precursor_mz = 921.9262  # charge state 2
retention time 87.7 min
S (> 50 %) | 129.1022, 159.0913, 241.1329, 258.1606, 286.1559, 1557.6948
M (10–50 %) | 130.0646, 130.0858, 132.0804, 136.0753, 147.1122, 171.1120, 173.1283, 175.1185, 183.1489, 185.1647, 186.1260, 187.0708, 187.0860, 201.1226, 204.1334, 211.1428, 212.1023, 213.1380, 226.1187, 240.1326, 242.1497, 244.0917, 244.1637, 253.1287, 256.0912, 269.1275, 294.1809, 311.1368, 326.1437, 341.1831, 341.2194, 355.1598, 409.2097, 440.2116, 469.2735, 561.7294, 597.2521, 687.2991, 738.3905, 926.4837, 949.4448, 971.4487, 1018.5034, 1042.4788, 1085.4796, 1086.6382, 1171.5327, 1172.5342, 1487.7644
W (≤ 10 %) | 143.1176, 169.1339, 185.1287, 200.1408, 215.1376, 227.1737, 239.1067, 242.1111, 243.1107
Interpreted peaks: 129.1022 = y1-H2O, 130.0858 = y1-NH3, 136.0753 = Imm-Y, 147.1122 = y1, 159.0913 = Imm-W, 243.1107 = int AGN, 258.1606 = a2, 286.1559 = b2, 294.1809 = y2, 409.2097 = y3, 687.2991 = y5, 971.4487 = y8, 1042.4788 = y9, 1171.5327 = y10, 1172.5342 = y10 isotope, 1557.6948 = y14
Putative peptide: WVADSIEAGNLYDDFK
Match probability: 0.90
Modified residues: none; Calculated mass: 1841.8472 Da; Precursor mass error: -5.1 ppm; Matched intensity: 47%; Backbone bonds with an ion: 8 of 15; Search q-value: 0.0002; Stretches of unproven order: W1-V2, A3-I6, G9-L11, Y12-D13

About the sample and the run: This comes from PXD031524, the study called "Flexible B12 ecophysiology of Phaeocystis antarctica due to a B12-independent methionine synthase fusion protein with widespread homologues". Sampled organism(s): Phaeocystis antarctica. The digestion used trypsin. Instrument = Q Exactive.